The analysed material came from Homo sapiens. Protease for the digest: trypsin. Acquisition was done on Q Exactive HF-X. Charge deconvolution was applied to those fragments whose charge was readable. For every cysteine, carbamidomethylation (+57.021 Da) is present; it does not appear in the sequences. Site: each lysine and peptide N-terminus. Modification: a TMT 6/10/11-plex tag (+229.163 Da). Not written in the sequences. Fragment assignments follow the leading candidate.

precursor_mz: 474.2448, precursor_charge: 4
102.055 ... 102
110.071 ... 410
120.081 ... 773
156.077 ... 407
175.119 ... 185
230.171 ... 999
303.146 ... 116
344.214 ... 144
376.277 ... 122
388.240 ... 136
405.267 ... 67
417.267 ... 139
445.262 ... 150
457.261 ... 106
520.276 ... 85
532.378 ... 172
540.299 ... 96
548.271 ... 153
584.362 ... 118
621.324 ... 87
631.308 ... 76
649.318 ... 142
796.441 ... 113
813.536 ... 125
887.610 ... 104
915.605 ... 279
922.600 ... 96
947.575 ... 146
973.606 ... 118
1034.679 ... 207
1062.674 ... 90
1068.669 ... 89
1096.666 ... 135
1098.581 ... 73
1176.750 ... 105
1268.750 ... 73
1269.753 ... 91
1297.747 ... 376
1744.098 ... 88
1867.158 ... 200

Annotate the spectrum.
156.077 [y1], 303.146 [y2], 1098.581 [y7], 388.240 [b2], 548.271 [b3], 649.318 [b4], 631.308 [b4-H2O], 520.276 [a3], 621.324 [a4], 584.362 [int. PEK], 796.441 [int. PEKPD], 102.055 [imm(E)], 110.071 [imm(H)], 120.081 [imm(F)], 230.171 [intact tag]

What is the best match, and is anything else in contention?
TGCTFPEKPDFH
How sure: 99%

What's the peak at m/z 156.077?
Peak m/z 156.077 -> y1: the last residue (H), charge 1+.

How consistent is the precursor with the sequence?
theoretical_mz=474.2447; error=+0.2 ppm.

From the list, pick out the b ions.
b2, b3 and b4.

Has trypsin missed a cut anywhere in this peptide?
There are none.